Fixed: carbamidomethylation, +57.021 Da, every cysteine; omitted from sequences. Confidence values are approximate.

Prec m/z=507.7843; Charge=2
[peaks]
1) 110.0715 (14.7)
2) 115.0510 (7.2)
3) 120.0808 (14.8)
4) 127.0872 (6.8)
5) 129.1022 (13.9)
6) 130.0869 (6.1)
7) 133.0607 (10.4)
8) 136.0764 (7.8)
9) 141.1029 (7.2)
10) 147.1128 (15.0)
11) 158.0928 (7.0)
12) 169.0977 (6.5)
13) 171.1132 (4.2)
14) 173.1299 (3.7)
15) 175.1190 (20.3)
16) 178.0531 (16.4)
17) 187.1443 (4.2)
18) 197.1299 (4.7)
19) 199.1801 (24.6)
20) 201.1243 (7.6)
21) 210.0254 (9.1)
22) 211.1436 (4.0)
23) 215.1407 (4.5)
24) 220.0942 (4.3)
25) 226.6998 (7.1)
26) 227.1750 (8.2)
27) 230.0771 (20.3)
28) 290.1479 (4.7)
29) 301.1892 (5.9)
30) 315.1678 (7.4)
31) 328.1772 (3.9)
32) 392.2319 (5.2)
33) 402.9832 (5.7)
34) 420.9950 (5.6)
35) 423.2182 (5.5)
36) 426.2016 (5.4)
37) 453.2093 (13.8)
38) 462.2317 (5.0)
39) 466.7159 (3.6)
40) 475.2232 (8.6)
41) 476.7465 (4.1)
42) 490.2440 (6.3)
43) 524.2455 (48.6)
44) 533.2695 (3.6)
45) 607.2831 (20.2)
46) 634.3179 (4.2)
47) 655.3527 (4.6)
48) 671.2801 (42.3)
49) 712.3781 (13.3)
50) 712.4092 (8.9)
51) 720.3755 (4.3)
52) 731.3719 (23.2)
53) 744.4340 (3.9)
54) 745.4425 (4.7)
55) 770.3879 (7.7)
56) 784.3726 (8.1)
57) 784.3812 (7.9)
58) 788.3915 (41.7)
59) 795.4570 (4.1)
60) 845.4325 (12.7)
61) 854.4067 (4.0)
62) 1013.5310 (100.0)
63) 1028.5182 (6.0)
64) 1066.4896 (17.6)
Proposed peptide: LLGPTASNNK [99%]
Molecular formula: C43H75N13O15
Mass error: +3.4 ppm
Explained intensity: 21%
Backbone bonds with an ion: 6 of 9
Observed mass: 1013.554 Da
Termini: one end was not made by the enzyme
Assigned peaks: y1-18 at 129.10; y1-17 at 130.09; y1 at 147.11; a2 at 199.18; b2 at 227.18; y4 at 462.23; y5 at 533.27; y6 at 634.32; y7 at 731.37; y8-18 at 770.39; y8 at 788.39

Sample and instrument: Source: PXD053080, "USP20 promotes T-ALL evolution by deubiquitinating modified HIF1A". Species sampled: Homo sapiens. Conditions of this sample: material: cell lysate immunoprecipitate; genotype: USP20-Flag overexpression; treatment: anti-Flag (USP20-Flag) pull-down. Proteolytic enzyme: trypsin. These spectra were measured on Orbitrap Exploris 480. These are deconvoluted peaks, so an ion of higher charge, the precursor included, can appear at its 1+ m/z.